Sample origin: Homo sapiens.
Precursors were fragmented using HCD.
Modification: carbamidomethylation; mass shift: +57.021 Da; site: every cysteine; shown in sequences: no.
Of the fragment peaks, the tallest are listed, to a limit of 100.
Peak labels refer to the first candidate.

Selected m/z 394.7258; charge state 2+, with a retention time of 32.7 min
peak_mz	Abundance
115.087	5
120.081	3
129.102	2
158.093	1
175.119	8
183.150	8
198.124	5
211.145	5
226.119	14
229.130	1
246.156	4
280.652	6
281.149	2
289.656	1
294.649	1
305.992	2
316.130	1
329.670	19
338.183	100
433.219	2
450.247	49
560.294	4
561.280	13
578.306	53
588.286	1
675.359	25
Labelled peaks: 175.119 = y1 +R | 246.156 = y2 +A | 450.247 = y4 +GF | 578.306 = y5 +Q | 289.656 = y5(2+) | 675.359 = y6 +P | 338.183 = y6(2+) | 211.145 = b2 +LP | 158.093 = y1-17 | 229.130 = y2-17 | 433.219 = y4-17 | 561.280 = y5-17 | 329.670 = y6-17(2+) | 183.150 = a2 | 198.124 = internal-PQ-28 | 226.119 = internal-PQ | 120.081 = Imm-F
Rank 1: LPQGFAR, secure
Mods: none
Matched intensity: 93%
Neutral mass: 787.437 Da
Order not shown by the fragments: G4-F5